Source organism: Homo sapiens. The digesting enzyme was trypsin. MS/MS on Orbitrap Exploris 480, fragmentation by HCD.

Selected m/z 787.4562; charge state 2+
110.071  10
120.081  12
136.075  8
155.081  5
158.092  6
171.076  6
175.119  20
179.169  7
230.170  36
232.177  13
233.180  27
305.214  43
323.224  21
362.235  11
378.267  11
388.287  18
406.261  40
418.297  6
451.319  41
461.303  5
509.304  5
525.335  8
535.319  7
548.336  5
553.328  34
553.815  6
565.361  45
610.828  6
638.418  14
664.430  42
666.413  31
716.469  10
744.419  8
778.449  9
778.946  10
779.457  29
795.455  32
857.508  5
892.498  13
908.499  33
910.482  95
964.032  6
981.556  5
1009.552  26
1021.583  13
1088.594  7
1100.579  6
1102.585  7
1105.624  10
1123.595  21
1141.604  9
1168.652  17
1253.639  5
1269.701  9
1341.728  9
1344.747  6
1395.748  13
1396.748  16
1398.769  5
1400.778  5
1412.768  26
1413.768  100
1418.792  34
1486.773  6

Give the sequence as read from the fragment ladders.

The 2+ precursor ion, m/z 787.4562, has neutral mass 1572.898 Da.

y series, read from the C-terminus, starting from water plus a proton (19.018):
y1 451.319: +432.301 = K(+304.21)
y2 565.361: +114.042 = N
y3 664.430: +99.069 = V
y4 779.457: +115.027 = D
y5 908.499: +129.042 = E
y6 1021.583: +113.084 = L/I
y7 1168.652: +147.069 = F
From the end of the y ladder to the whole peptide (MH+): 405.25 = T with the terminal +304.21

b series | from N-terminus | start H+ (1.007):
b1 406.261: +405.254 = T with the terminal +304.21
b2 553.328: +147.067 = F
b3 666.413: +113.085 = L/I
b4 795.455: +129.042 = E
b5 910.482: +115.027 = D
b6 1009.552: +99.070 = V
b7 1123.595: +114.043 = N
From the final b ion to the full peptide (MH+, water subtracted): 432.30 = K(+304.21)

Matched to [+304.2071]-TFIEDVNK[+304.2071], 1572.901 Da calc. The ladders do not distinguish L from I.

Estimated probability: 0.99
Peak assignments: 120.081 F immonium, 305.214 cleaved tag, 378.267 a1, 406.261 b1, 451.319 y1, 525.335 a2, 535.319 b2-H2O, 548.336 y2-NH3, 553.328 b2, 565.361 y2, 638.418 a3, 664.430 y3, 666.413 b3, 778.449 parent-H2O++, 778.946 parent-NH3++, 779.457 y4, 795.455 b4, 908.499 y5, 910.482 b5, 981.556 a6, 1009.552 b6, 1021.583 y6, 1123.595 b7, 1168.652 y7